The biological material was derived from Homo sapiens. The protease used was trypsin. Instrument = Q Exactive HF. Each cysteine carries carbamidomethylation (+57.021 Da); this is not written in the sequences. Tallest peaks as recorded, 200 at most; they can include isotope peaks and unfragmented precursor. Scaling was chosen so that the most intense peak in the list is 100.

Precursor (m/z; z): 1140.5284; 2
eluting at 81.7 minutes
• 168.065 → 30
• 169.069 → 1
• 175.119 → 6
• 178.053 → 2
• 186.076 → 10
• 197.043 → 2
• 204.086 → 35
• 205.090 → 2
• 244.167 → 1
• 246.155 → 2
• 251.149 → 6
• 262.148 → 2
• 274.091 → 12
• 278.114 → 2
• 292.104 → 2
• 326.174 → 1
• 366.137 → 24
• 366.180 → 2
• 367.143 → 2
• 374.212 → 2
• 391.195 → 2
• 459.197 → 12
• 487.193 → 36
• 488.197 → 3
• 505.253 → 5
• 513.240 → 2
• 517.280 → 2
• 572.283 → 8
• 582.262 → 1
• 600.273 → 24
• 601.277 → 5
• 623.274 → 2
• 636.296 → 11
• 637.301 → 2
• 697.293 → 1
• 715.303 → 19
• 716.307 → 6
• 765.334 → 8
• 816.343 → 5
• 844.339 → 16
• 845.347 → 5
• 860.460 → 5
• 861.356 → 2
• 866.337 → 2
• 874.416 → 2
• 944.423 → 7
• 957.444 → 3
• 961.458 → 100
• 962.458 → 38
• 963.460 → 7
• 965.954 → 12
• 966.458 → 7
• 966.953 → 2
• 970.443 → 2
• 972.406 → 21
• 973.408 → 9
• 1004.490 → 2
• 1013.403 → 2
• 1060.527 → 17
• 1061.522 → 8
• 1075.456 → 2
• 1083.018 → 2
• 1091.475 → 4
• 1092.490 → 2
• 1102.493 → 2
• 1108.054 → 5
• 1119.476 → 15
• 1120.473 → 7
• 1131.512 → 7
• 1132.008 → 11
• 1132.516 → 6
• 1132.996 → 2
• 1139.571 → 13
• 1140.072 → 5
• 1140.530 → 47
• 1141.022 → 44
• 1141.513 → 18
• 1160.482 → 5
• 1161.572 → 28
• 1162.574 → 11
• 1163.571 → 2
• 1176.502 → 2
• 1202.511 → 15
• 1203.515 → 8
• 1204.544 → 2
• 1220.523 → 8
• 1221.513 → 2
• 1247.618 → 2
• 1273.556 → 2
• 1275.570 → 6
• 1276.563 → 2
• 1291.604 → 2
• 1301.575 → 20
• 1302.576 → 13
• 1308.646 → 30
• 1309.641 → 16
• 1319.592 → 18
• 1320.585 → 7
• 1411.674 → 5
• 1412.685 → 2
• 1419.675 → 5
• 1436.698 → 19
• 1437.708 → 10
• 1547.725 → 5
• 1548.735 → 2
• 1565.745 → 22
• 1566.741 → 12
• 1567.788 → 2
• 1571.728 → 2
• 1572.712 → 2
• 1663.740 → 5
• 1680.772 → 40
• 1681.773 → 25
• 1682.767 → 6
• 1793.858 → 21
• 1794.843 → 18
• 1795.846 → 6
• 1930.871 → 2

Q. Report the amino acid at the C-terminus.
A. It is arginine (R).

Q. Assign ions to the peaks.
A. y1 +R = 175.119, y2 +A = 246.155, y3 +Q = 374.212, y4 +M = 505.253, y5 +M = 636.296, y6 +E = 765.334, y8 +PV = 961.458, y9 +V = 1060.527, y10 +T = 1161.572, y11 +F = 1308.646, y12 +Q = 1436.698, y13 +E = 1565.745, y14 +D = 1680.772, y15 +L = 1793.858, y16(2+) +H = 965.954, y18(2+) +SF = 1083.018, b4 = 487.193, b5 +L = 600.273, b6 +D = 715.303, b7 +E = 844.339, b8 +Q = 972.406, b9 +F = 1119.476, b10 +T = 1220.523, b11 +V = 1319.592, y8-NH3 = 944.423, y10-H2O(2+) = 572.283, y11-NH3 = 1291.604, y12-NH3 = 1419.675, y13-H2O = 1547.725, y14-NH3 = 1663.740, y16-NH3(2+) = 957.444, b5-H2O = 582.262, b6-H2O = 697.293, b10-H2O = 1202.511, b11-H2O = 1301.575, a4 = 459.197, a9 = 1091.475, prec-H2O(2+) = 1131.512, prec(2+) = 1140.530, int. HL = 251.149, int. PVEMMQ = 716.307, b4 isotope = 488.197, b5 isotope = 601.277, y5 isotope = 637.301, b7 isotope = 845.347, y8 isotope = 962.458, y8 2nd isotope = 963.460, y16(2+) isotope = 966.458, y16(2+) 2nd isotope = 966.953, b8 isotope = 973.408, y9 isotope = 1061.522, b9 isotope = 1120.473, prec-H2O(2+) isotope = 1132.008, prec-H2O(2+) 2nd isotope = 1132.516, prec(2+) isotope = 1141.022, y10 isotope = 1162.574, y10 2nd isotope = 1163.571, b10-H2O isotope = 1203.515, b11-H2O isotope = 1302.576, y11 isotope = 1309.641, b11 isotope = 1320.585, y12 isotope = 1437.708, y13-H2O isotope = 1548.735, y13 isotope = 1566.741, y14 isotope = 1681.773, y14 2nd isotope = 1682.767

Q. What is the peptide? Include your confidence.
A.
- DSFHLDEQFTVPVEMMQAR: very strong, 99%

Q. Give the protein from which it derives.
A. Alpha-2-antiplasmin (SERPINF2, P08697), residues 253 to 271.

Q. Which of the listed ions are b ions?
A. b4, b5, b6, b7, b8, b9, b10 and b11.

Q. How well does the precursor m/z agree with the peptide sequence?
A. A theoretical m/z of 1140.5248 puts the error at +3.1 ppm.

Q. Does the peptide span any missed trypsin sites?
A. Missed sites: 0.